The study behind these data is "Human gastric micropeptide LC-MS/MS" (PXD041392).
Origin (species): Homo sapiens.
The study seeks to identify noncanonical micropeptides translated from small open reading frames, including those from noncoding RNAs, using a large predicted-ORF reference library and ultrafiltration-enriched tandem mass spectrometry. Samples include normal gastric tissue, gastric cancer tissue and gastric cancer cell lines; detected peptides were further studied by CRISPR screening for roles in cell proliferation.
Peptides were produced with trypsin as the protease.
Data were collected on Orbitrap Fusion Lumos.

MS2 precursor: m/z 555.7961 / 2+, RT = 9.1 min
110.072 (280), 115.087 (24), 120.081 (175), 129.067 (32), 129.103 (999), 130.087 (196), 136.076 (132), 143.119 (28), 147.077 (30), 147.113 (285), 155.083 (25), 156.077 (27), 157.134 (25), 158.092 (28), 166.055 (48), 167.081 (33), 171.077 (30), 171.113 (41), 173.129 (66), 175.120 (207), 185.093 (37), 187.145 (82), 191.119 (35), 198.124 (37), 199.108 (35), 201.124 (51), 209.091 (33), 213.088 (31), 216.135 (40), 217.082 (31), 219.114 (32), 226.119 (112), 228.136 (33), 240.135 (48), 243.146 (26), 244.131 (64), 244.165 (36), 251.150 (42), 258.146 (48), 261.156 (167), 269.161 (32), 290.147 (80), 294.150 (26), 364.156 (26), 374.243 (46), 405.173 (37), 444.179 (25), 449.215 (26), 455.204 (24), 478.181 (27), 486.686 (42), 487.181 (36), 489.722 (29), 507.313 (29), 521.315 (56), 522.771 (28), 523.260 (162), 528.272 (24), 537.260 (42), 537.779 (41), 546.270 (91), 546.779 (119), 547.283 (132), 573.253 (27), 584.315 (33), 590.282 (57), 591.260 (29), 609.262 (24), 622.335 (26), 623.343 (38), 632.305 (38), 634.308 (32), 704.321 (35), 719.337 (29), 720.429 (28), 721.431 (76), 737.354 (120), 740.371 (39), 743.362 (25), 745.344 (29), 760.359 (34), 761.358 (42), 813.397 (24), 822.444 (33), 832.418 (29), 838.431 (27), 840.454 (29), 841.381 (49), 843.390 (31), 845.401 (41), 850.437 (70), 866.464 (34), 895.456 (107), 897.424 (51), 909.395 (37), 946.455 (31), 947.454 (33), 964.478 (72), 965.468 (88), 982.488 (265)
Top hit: KSGTSEFLNK, confident, 99%
Molecular formula: C48H79N13O17
Precursor error: +5.4 ppm
Matched intensity: 48%
Backbone bonds with an ion: 7 of 9
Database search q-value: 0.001
Protein match: Endoplasmin (HSP90B1, P14625)
Organism: Homo sapiens
Measured neutral mass: 1109.578 Da
Termini: one end was not made by the enzyme
Identified fragments:
129.103 → y1-H2O
147.113 → y1
982.488 → y9
130.087 → y1-NH3
120.081 → Imm-F
261.156 → y2
547.283 → p-NH3++
737.354 → b7
895.456 → y8
965.468 → y9-NH3
964.478 → b9
850.437 → b8
244.131 → y2-NH3
590.282 → b6
521.315 → y4
374.243 → y3
216.135 → b2
198.124 → b2-H2O
199.108 → b2-NH3
822.444 → a8
947.454 → b9-NH3
946.455 → b9-H2O
832.418 → b8-H2O
719.337 → b7-H2O
838.431 → y7
573.253 → b6-NH3
243.146 → y2-H2O